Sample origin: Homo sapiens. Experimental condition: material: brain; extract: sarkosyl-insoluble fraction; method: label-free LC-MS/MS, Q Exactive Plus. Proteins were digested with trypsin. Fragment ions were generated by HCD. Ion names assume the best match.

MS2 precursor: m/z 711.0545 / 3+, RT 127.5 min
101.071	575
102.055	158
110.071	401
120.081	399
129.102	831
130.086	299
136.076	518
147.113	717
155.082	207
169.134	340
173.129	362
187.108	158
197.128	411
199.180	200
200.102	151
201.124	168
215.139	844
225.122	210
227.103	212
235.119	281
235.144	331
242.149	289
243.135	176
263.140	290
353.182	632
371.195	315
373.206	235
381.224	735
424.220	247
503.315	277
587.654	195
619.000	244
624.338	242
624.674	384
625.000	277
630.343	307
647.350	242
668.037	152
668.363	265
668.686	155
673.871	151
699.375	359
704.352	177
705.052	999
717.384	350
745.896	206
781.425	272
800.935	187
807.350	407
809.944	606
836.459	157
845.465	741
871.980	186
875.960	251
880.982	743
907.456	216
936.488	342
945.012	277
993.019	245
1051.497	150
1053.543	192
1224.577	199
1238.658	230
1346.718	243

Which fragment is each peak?
101.071	imm. Q
102.055	a1
110.071	imm. H
129.102	y1-H2O
130.086	y1-NH3
147.113	y1
200.102	int(QA)
215.139	a2
225.122	b2-H2O
227.103	int(PE)
235.119	int(PH)
242.149	int(LQ)
243.135	b2
353.182	b3-H2O
371.195	b3
381.224	y3
424.220	b4-H2O
503.315	y8++
587.654	y16+++
630.343	y17+++
668.037	y18+++
673.871	y11++
705.052	prec-H2O+++
717.384	y12++
781.425	y13++
800.935	y14-H2O++
809.944	y14++
836.459	y15-H2O++
845.465	y15++
871.980	y16-H2O++
875.960	b16++
880.982	y16++
936.488	y17-NH3++
945.012	y17++
993.019	b18++
1346.718	y11

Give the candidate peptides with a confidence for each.
ELQAAGKSPEDLERLLPHK
Confidence in the match: 0.99